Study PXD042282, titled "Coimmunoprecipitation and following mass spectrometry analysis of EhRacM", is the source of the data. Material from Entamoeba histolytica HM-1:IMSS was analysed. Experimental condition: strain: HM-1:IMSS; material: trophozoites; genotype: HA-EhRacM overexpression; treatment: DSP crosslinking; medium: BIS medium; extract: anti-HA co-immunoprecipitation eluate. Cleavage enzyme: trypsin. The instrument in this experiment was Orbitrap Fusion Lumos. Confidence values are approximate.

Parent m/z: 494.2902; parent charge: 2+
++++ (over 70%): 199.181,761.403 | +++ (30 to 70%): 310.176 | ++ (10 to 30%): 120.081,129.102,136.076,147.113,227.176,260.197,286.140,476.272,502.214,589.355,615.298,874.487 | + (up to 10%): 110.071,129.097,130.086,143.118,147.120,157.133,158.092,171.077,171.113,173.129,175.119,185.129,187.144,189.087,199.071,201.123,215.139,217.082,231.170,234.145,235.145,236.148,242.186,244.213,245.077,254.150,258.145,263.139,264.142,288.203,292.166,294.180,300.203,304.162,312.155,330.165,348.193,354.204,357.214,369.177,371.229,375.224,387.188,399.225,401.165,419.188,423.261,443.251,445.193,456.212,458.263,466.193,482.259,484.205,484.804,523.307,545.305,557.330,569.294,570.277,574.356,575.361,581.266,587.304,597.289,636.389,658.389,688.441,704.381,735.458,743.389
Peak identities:
147.113  y1 +K
260.197  y2 +L
375.224  y3 +D
476.272  y4 +T
589.355  y5 +I
704.381  y6 +D
761.403  y7 +G
874.487  y8 +I
227.176  b2 +II
399.225  b4 +GD
129.102  y1-H2O
130.086  y1-NH3
242.186  y2-H2O
357.214  y3-H2O
458.263  y4-H2O
743.389  y7-H2O
199.181  a2
371.229  a4
143.118  IG-CO internal
171.113  IG internal
187.144  IT-CO internal
189.087  TD-CO internal
199.071  TD-H2O internal
215.139  IT internal
217.082  TD internal
286.140  IGD internal
312.155  DIT-H2O internal
330.165  DIT internal
387.188  GDIT internal
443.251  ITDL internal
445.193  DITD internal
Shortlist:
#1 IIGDITDLK - 0.99
Monoisotopic mass: 986.5648 Da | Matched intensity: 62% | Bond coverage: 8 of 8 | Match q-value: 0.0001 | From protein: Actin, putative (EHI_008780, C4M0P2) | Species: Entamoeba histolytica | Precursor neutral mass: 986.566 Da